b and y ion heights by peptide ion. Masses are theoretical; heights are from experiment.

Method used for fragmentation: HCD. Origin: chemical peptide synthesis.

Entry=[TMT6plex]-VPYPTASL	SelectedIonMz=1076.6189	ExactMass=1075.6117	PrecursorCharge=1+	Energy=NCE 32
mz        Height    label
219.134   0.04      y2
290.171   0.04      y3
329.239   1.00      b1
391.219   0.03      y4
426.291   0.14      b2
488.271   0.87      y5
589.355   0.49      b3
651.335   0.11      y6
686.407   0.01      b4
748.388   0.36      y7
787.455   0.08      b5
858.492   0.07      b6
945.524   0.04      b7

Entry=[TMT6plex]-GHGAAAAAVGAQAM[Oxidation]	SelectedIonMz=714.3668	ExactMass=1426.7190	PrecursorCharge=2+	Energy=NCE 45
mz        Height    label
166.053   0.53      y1
237.090   0.38      y2
287.192   0.11      b1
365.149   0.02      y3
383.214   1.00      b7^2+
418.732   0.30      b8^2+
424.251   0.20      b2
468.267   0.02      b9^2+
481.272   0.20      b3
496.777   0.02      b10^2+
552.309   0.36      b4
623.346   0.42      b5
694.383   0.55      b6
765.421   0.53      b7
836.458   0.35      b8
935.526   0.06      b9
992.547   0.06      b10
1063.585  0.02      b11

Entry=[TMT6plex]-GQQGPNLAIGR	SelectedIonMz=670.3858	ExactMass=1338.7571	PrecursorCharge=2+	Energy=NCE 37
mz        Height    label
175.119   0.69      y1
232.140   0.29      y2
287.192   0.35      b1
345.224   0.19      y3
399.235   0.08      y8^2+
415.250   0.56      b2
416.262   0.26      y4
463.264   0.33      y9^2+
529.346   0.14      y5
543.309   0.62      b3
600.330   0.65      b4
643.389   0.03      y6
697.383   0.03      b5
740.441   0.34      y7
797.463   0.67      y8
811.426   1.00      b6
924.510   0.43      b7
925.521   0.49      y9
995.547   0.78      b8
1053.580  0.19      y10
1108.631  0.19      b9

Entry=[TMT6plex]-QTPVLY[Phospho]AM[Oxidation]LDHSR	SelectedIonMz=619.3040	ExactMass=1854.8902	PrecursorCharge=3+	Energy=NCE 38
mz        Height    label
175.119   0.21      y1
200.109   0.06      y3^2+
257.622   0.02      y4^2+
262.151   0.17      y2
314.164   0.05      y5^2+
358.229   0.24      b1
387.682   0.05      y6^2+
399.210   0.72      y3
423.200   0.05      y7^2+
459.276   1.00      b2
514.237   0.30      y4
544.715   0.03      y8^2+
556.329   0.04      b3
601.257   0.02      y9^2+
627.321   0.21      y5
655.398   0.92      b4
768.482   0.40      b5
774.356   0.07      y6
845.393   0.08      y7
1011.511  0.05      b6
1082.548  0.03      b7
1088.423  0.03      y8

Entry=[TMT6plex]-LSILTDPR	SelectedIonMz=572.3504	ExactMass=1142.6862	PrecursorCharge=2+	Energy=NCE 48
mz        Height    label
175.119   0.66      y1
272.172   1.00      y2
343.254   0.13      b1
430.286   0.19      b2
543.370   0.05      b3
656.454   0.02      b4

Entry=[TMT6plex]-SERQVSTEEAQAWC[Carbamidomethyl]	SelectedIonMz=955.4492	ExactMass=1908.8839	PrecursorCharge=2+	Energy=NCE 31
mz        Height    label
179.048   0.21      y1
317.202   0.01      b1
365.128   0.28      y2
436.165   0.05      y3
446.245   0.03      b2
509.280   0.01      b7^2+
564.224   0.02      y4
573.801   0.07      b8^2+
602.346   0.02      b3
635.261   0.01      y5
638.323   0.18      b9^2+
673.841   0.14      b10^2+
730.405   0.02      b4
737.870   0.84      b11^2+
773.389   1.00      b12^2+
829.473   0.05      b5
866.429   0.24      b13^2+
916.505   0.02      b6
1017.553  0.01      b7
1146.595  0.03      b8
1275.638  0.05      b9
1346.675  0.04      b10
1474.734  0.04      b11
1545.771  0.05      b12

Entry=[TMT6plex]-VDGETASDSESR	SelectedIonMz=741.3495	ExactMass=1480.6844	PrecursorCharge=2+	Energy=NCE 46
mz        Height    label
175.119   0.73      y1
262.151   0.96      y2
329.239   0.32      b1
444.266   0.65      b2
478.226   1.00      y4
501.287   0.17      b3
593.253   0.06      y5
630.330   0.51      b4
680.285   0.07      y6
731.377   0.27      b5
751.322   0.08      y7
802.414   0.11      b6
852.369   0.12      y8
1004.473  0.13      b8
1038.433  0.34      y10

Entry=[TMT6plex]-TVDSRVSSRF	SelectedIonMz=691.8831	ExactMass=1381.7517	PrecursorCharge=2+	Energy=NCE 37
mz        Height    label
331.218   0.12      b1
419.730   0.38      y7^2+
609.344   1.00      b9^2+
838.453   0.38      y7

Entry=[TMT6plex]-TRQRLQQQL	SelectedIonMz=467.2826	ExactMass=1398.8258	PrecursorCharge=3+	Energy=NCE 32
mz        Height    label
132.102   0.38      y1
244.163   0.21      b2^2+
260.160   0.10      y2
386.243   0.17      b4^2+
442.785   0.26      b5^2+
506.814   0.76      b6^2+
570.844   1.00      b7^2+
634.873   0.31      b8^2+
913.521   0.07      y7

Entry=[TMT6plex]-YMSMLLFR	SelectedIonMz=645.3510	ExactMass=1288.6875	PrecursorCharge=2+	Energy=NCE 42
mz        Height    label
175.119   0.91      y1
322.187   0.13      y2
393.234   0.36      b1
435.271   0.07      y3
524.274   0.21      b2
548.355   0.07      y4
611.306   0.70      b3
679.396   0.05      y5
742.347   1.00      b4
766.428   0.11      y6
855.431   0.56      b5
897.469   0.20      y7
968.515   0.06      b6

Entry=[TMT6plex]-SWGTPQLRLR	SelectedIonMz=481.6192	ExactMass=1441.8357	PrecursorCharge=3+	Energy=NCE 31
mz        Height    label
175.119   0.73      y1
222.656   0.01      y3^2+
279.198   0.05      y4^2+
288.203   0.12      y2
317.202   0.12      b1
391.753   0.52      y6^2+
442.277   0.06      y7^2+
444.304   0.05      y3
470.788   0.10      y8^2+
503.282   0.15      b2
557.388   0.07      y4
560.303   0.71      b3
563.828   0.26      y9^2+
578.327   0.49      b8^2+
634.869   0.34      b9^2+
661.351   1.00      b4
685.447   0.06      y5
782.500   0.18      y6
886.462   0.09      b6
940.569   0.04      y8
999.546   0.02      b7

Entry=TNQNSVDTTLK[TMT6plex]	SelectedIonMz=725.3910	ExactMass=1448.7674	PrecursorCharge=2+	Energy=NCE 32
mz        Height    label
216.098   0.19      b2
344.156   0.12      b3
376.276   0.42      y1
458.199   0.06      b4
489.360   0.32      y2
545.231   0.07      b5
590.407   0.31      y3
617.846   0.01      y9^2+
644.300   0.02      b6
691.455   0.48      y4
806.482   1.00      y5
905.551   0.33      y6
992.583   0.31      y7
1106.625  0.31      y8
1234.684  0.04      y9